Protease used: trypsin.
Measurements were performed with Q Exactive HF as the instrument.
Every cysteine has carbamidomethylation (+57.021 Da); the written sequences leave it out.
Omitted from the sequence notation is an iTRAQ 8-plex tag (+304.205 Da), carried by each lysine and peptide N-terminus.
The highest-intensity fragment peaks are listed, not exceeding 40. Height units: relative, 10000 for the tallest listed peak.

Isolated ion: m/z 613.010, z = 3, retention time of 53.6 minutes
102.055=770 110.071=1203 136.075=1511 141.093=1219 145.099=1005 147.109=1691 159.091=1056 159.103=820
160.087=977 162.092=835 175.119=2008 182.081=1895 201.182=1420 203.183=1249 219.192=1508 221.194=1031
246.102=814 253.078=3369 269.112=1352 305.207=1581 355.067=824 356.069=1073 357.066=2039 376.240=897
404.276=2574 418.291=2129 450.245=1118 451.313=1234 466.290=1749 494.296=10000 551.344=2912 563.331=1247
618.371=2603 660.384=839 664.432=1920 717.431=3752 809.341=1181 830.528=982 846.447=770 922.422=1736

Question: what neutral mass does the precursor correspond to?
Evaluating 3 × (m/z − 1.00728) gives 1836.008 Da.

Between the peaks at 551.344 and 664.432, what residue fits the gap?
The two peaks differ by 113.088; this matches leucine or isoleucine (L/I), residue mass 113.084.

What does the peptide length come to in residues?
Length: 14 residues.

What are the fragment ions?
175.119 [y1], 450.245 [y4], 563.331 [y5], 660.384 [y6], 846.447 [y8], 404.276 [b1], 551.344 [b2], 664.432 [b3], 102.055 [imm(E)]

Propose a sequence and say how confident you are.
VFLPTEEGPLGFAR (confidence 99%)

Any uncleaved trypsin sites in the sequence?
It has none.

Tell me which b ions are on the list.
b1, b2 and b3.